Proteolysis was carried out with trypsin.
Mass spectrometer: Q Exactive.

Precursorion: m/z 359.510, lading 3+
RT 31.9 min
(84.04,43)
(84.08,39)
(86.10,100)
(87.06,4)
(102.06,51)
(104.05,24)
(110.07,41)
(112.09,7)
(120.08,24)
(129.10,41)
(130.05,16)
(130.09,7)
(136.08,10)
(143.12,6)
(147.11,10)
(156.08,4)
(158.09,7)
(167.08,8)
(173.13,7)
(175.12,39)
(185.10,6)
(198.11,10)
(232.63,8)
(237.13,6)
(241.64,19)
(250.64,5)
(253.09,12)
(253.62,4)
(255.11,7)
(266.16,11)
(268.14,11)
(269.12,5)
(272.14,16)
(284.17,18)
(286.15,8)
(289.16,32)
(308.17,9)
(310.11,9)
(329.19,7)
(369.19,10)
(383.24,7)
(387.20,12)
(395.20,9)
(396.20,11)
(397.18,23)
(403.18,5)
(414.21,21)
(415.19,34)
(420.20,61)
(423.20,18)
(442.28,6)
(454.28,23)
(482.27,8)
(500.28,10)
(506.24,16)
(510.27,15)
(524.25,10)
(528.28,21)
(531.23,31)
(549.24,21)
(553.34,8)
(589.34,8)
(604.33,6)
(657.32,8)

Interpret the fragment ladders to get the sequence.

Precursor: m/z 359.510; charge: 3+; neutral mass: 1075.508 Da.

y ladder, starting at 19.018 for water plus a proton, read from the C-terminus:
y1 175.12: +156.10 = R
y2 289.16: +114.04 = N
y3 420.20: +131.04 = M
y4 549.24: +129.04 = E
Mass difference, last y ion to MH+: 527.28 = a gap that this step does not resolve

b series, reading in from the N-terminus, initial value a proton (1.007):
b2 286.15: +285.14 = a gap that fits E + R, or V + W (order open)
b3 415.19: +129.04 = E
b4 528.28: +113.09 = L/I
b5 657.32: +129.04 = E
Interval from the last b ion to the full peptide (MH+ less H2O): 401.18 = a gap that this step does not resolve

These singly charged ions give only part of the sequence: [gap 285.14]ELEMNR. Any L could be I.

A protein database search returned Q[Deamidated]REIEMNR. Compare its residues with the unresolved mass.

Q[Deamidated]R weighs 285.144, for the gap of 285.14.
Whole peptide: calculated 1075.508 Da, measured 1075.508.

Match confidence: 95%
Fragment annotation:
84.04 → immonium E-18
86.10 → immonium L/I
87.06 → immonium N
102.06 → a1
104.05 → immonium M
112.09 → immonium R-17
158.09 → y1-17
175.12 → y1
268.14 → b2-18
269.12 → b2-17
272.14 → y2-17
286.15 → b2
289.16 → y2
387.20 → a3
397.18 → b3-18
403.18 → y3-17
415.19 → b3
420.20 → y3
500.28 → a4
510.27 → b4-18
528.28 → b4
531.23 → y4-18
549.24 → y4
657.32 → b5